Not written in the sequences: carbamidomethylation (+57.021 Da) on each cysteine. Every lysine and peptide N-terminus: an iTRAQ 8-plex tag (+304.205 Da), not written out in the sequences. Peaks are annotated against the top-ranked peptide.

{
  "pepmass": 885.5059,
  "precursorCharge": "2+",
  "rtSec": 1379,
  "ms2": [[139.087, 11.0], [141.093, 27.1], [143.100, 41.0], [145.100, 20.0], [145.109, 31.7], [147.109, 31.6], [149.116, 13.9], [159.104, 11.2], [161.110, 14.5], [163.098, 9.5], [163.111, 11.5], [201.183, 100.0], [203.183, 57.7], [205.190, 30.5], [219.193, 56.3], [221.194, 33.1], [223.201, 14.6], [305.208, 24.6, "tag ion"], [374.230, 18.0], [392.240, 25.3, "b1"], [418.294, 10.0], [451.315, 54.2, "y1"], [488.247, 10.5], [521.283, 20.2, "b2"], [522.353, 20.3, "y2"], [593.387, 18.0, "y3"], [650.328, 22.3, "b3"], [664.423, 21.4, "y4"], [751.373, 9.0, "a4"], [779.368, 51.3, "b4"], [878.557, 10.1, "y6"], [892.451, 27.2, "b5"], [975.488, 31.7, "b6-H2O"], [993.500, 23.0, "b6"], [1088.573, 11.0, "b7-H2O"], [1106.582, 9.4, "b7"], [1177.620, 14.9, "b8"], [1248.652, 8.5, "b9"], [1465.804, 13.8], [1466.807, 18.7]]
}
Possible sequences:
  SEEEITIAAAK (firm, 99%)
Formula: C63[13C]14H132N18[15N]2O26
Precursor error: -3.4 ppm
Share of listed intensity explained: 41%
Bonds covered: 10 of 10
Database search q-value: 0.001
Measured neutral mass: 1768.997 Da

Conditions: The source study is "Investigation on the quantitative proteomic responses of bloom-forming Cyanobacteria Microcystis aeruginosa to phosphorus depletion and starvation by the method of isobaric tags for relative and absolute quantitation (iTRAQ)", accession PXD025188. Sample: Microcystis aeruginosa. Enzyme: trypsin. Fragment spectra were generated by HCD and measured on Q Exactive HF.